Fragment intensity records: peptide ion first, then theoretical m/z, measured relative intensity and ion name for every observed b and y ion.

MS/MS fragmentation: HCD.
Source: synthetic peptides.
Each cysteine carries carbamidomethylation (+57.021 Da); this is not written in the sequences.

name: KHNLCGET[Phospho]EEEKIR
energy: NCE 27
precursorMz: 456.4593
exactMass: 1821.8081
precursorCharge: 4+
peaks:
175.119;253 <y1>
190.606;77 <b3++>
208.653;77 <y3++>
247.148;363 <b4++>
266.161;187 <b2>
273.174;264 <y4++>
288.203;308 <y2>
327.163;286 <b5++>
337.695;165 <y5++>
380.204;385 <b3>
402.217;110 <y6++>
416.298;330 <y3>
420.195;231 <b7++>
481.878;66 <y11+++>
493.288;253 <b4>
545.341;330 <y4>
585.756;1000 <y9++>
665.771;297 <y10++>
674.383;253 <y5>
803.426;110 <y6>
END

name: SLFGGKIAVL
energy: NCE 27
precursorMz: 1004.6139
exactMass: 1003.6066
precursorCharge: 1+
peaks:
201.123;30 <b2>
348.192;20 <b3>
405.213;40 <b4>
462.235;90 <b5>
543.386;50 <y5>
590.330;330 <b6>
600.408;40 <y6>
657.429;70 <y7>
703.414;740 <b7>
774.451;670 <b8>
804.498;70 <y8>
873.519;1000 <b9>
END

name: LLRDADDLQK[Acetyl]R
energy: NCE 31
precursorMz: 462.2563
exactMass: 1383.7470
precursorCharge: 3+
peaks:
175.119;160 <y1>
227.175;40 <b2>
237.145;30 <y3++>
293.687;50 <y4++>
342.687;50 <b6++>
345.224;460 <y2>
383.277;10 <b3>
400.201;80 <b7++>
473.283;990 <y3>
498.303;40 <b4>
569.341;80 <b5>
579.797;120 <y9++>
586.367;280 <y4>
636.339;160 <y10++>
684.367;240 <b6>
701.394;110 <y5>
799.394;1000 <b7>
912.479;70 <b8>
1040.537;10 <b9>
END

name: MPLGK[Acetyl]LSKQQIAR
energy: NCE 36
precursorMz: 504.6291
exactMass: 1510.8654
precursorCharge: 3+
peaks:
175.119;180 <y1>
229.101;40 <b2>
246.156;150 <y2>
342.185;90 <b3>
359.240;150 <y3>
372.230;50 <y6++>
415.746;70 <y7++>
472.288;110 <y8++>
487.299;320 <y4>
557.341;200 <y9++>
569.312;20 <b5>
585.851;1000 <y10++>
615.357;500 <y5>
633.866;80 <b11++>
642.393;790 <y11++>
690.920;640 <y12++>
743.452;240 <y6>
830.484;830 <y7>
943.568;610 <y8>
1113.674;50 <y9>
1170.695;310 <y10>
1283.779;50 <y11>
END

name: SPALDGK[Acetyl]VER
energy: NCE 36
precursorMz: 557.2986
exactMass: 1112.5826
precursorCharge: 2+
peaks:
175.119;250 <y1>
185.092;510 <b2>
256.129;640 <b3>
304.162;60 <y2>
369.213;40 <b4>
403.230;90 <y3>
429.738;20 <y7++>
484.240;40 <b5>
513.783;130 <y9++>
573.336;60 <y4>
630.357;890 <y5>
745.384;1000 <y6>
858.468;690 <y7>
929.505;680 <y8>
1026.558;30 <y9>
END

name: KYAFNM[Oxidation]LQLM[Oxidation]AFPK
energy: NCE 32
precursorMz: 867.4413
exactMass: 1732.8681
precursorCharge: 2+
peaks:
147.113;210 <y1>
244.166;1000 <y2>
292.166;80 <b2>
363.203;110 <b3>
391.234;150 <y3>
462.271;80 <y4>
482.270;70 <y8++>
510.271;40 <b4>
563.292;50 <b9++>
609.307;40 <y5>
636.809;40 <b10++>
722.391;30 <y6>
771.349;40 <b6>
850.449;50 <y7>
963.533;110 <y8>
1012.492;120 <b8>
1125.576;90 <b9>
1343.649;50 <b11>
1442.717;30 <y12>
END

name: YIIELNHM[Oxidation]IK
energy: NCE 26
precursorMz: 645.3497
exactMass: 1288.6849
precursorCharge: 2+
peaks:
147.113;70 <y1>
277.155;660 <b2>
390.239;110 <b3>
407.232;60 <y3>
450.734;70 <y7++>
507.276;1000 <y8++>
519.281;140 <b4>
544.291;100 <y4>
563.818;220 <y9++>
658.334;190 <y5>
771.418;270 <y6>
883.467;30 <b7>
900.461;550 <y7>
1013.545;860 <y8>
1030.503;20 <b8>
1143.587;80 <b9>
END

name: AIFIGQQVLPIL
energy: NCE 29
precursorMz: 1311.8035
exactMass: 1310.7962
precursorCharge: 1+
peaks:
185.128;150 <b2>
332.197;490 <b3>
342.239;330 <y3>
445.281;250 <b4>
455.323;190 <y4>
630.361;320 <b6>
758.420;620 <b7>
857.488;1000 <b8>
970.572;260 <b9>
1067.625;180 <b10>
END

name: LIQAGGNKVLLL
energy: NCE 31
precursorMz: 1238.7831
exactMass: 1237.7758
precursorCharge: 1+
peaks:
355.234;170 <b3>
585.433;80 <y5>
654.357;90 <b7>
782.452;230 <b8>
813.519;60 <y8>
881.520;1000 <b9>
994.604;590 <b10>
1107.688;460 <b11>
END